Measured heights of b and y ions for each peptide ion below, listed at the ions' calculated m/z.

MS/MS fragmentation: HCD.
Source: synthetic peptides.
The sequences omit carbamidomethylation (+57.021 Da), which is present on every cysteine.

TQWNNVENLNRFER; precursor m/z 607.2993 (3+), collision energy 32
175.1190	4	y1
230.1135	17	b2
304.1616	1	y2
304.1692	1	y4++
361.1906	1	y5++
416.1928	1	b3
417.7327	1	y6++
451.2299	1	y3
474.7541	5	y7++
539.2755	5	y8++
588.8096	6	y9++
607.3311	4	y4
645.8311	12	y10++
685.3340	1	b11++
702.8525	29	y11++
721.3740	1	y5
795.8922	100	y12++
859.9215	2	y13++
948.5010	1	y7

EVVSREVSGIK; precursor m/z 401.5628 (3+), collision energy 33
147.1128	100	y1
159.1128	7	y3++
229.1183	4	b2
260.1969	13	y2
317.2183	8	y3
394.7349	8	y7++
404.2504	24	y4
438.2509	92	y8++
472.2458	10	b9++
487.7851	67	y9++
503.3188	5	y5
537.3193	4	y10++
571.3198	5	b5
632.3614	6	y6
875.4945	3	y8

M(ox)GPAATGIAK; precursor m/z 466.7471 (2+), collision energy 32
147.1128	38	y1
205.0641	53	b2
218.1499	40	y2
302.1169	8	b3
331.2340	6	y3
364.7187	100	y8++
388.2554	17	y4
444.1911	4	b5
489.3031	37	y5
560.3402	62	y6
631.3774	50	y7
728.4301	82	y8
785.4516	47	y9

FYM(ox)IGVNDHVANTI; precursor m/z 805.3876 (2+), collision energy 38
132.1019	10	y1
233.1496	16	y2
311.1390	93	b2
347.1925	2	y3
458.1744	100	b3
628.2800	5	b5
654.3569	15	y6
769.3839	4	y7
883.4268	10	y8
982.4952	3	y9
1039.5167	19	y10
1093.4772	3	b9
1152.6007	9	y11

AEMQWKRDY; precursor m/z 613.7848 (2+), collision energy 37
182.0812	6	y1
201.0870	88	b2
291.1557	1	y4++
297.1081	1	y2
332.1275	9	b3
384.1954	3	y5++
448.2247	3	y6++
453.2092	41	y3
460.1860	3	b4
465.7343	2	b7++
513.7449	13	y7++
523.2478	2	b8++
578.2662	5	y8++
581.3042	58	y4
646.2654	2	b5
767.3835	100	y5
895.4421	52	y6
930.4614	1	b7
1026.4825	49	y7
1045.4884	1	b8
1155.5251	4	y8

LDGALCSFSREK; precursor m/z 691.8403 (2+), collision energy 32
147.1128	13	y1
229.1183	18	b2
276.1554	3	y2
286.1397	42	b3
357.1768	43	b4
432.2565	5	y3
457.2134	13	y7++
470.2609	6	b5
513.7555	19	y8++
519.2885	16	y4
549.2740	7	y9++
577.7848	56	y10++
630.2916	1	b6
635.2982	27	y11++
666.3569	19	y5
753.3890	53	y6
913.4196	100	y7
1026.5037	47	y8
1097.5408	6	y9
1107.5251	2	b10
1154.5623	19	y10
1236.5677	3	b11
1269.5892	12	y11

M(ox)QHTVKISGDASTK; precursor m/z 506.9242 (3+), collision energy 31
147.1128	23	y1
248.1605	10	y2
276.1013	8	b2
307.1418	3	b5++
335.1925	6	y3
371.1892	7	b6++
389.7007	5	y8++
406.2296	24	y4
413.1602	5	b3
427.7313	14	b7++
453.7482	13	y9++
471.2473	7	b8++
514.2078	9	b4
521.2566	5	y5
553.8062	12	y11++
557.2715	6	b10++
578.2780	33	y6
613.2762	18	b5
622.3357	31	y12++
636.3061	6	b12++
665.3101	100	y7
686.3650	8	y13++
741.3712	18	b6
778.3941	31	y8
906.4891	5	y9
1005.5575	4	y10

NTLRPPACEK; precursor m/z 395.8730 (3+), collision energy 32
147.1128	45	y1
216.0979	14	b2
276.1554	18	y2
302.6416	5	y5++
351.1680	24	y6++
429.2185	99	y7++
436.1860	75	y3
485.7606	100	y8++
507.2232	52	y4
536.2844	31	y9++
604.2759	55	y5
701.3287	71	y6

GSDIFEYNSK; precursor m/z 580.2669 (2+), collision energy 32
145.0608	9	b2
147.1128	7	y1
234.1448	14	y2
260.0877	49	b3
348.1878	24	y3
373.1718	6	b4
394.1847	3	y6++
450.7267	1	y7++
511.2511	39	y4
520.2402	1	b5
640.2937	36	y5
649.2828	1	b6
787.3621	100	y6
900.4462	11	y7
1015.4731	8	y8

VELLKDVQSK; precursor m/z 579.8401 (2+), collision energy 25
147.1128	10	y1
229.1183	48	b2
234.1448	20	y2
342.2024	42	b3
362.2034	5	y3
455.2864	16	b4
461.2718	25	y4
465.7846	100	y8++
530.3058	33	y9++
576.2988	33	y5
583.3813	2	b5
698.4083	22	b6
704.3937	45	y6
797.4767	6	b7
817.4778	39	y7
925.5353	15	b8
930.5618	38	y8
1012.5673	6	b9
1059.6045	2	y9

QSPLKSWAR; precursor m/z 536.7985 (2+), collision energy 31
175.1190	12	y1
216.0979	17	b2
246.1561	3	y2
313.1506	1	b3
324.1848	5	y5++
380.7269	2	y6++
429.2532	70	y7++
432.2354	9	y3
472.7693	16	y8++
519.2674	73	y4
647.3624	42	y5
760.4464	15	y6
857.4992	100	y7
944.5312	4	y8

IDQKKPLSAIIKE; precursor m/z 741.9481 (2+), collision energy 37
148.0604	3	y1
229.1183	24	b2
276.1554	100	y2
357.1768	24	b3
389.2395	17	y3
455.7715	1	b8++
485.2718	7	b4
491.2900	9	b9++
502.3235	4	y4
547.8320	5	b10++
573.3607	2	y5
613.3668	17	b5
660.3926	5	y6
685.4061	2	y12++
710.4196	2	b6
773.4767	1	y7
823.5036	3	b7
870.5295	24	y8
910.5356	2	b8
981.5728	22	b9
998.6245	12	y9
1094.6569	18	b10
1126.7194	3	y10
1207.7408	6	b11

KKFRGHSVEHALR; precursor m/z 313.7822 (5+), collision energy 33
129.1022	17	b2++
175.1190	68	y1
180.1237	4	y3++
248.6532	38	y4++
288.2030	65	y2
313.1745	10	y5++
314.1874	17	b8+++
357.2016	6	b9+++
359.2401	100	y3
362.7086	9	y6++
377.7272	2	b6++
406.2247	6	y7++
436.9022	13	y11+++
496.2990	35	y4
625.3416	29	y5
724.4100	3	y6
811.4421	3	y7

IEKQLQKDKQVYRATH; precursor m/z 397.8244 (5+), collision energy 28
129.0659	3	y2++
156.0768	100	y1
243.1339	4	b2
257.1244	3	y2
324.1666	5	y5++
328.1616	2	y3
334.8542	8	y8+++
371.2205	2	b9+++
373.1965	7	y9+++
373.7008	9	y6++
415.8948	9	y10+++
437.7301	8	y7++
484.2627	6	y4
492.2797	3	b8++
496.2757	16	y12+++
499.2875	5	b4
501.7776	28	y8++
538.9619	8	y13+++
559.2911	21	y9++
581.6602	6	y14+++
623.3386	10	y10++
647.3260	10	y5
746.3944	10	y6
874.4530	7	y7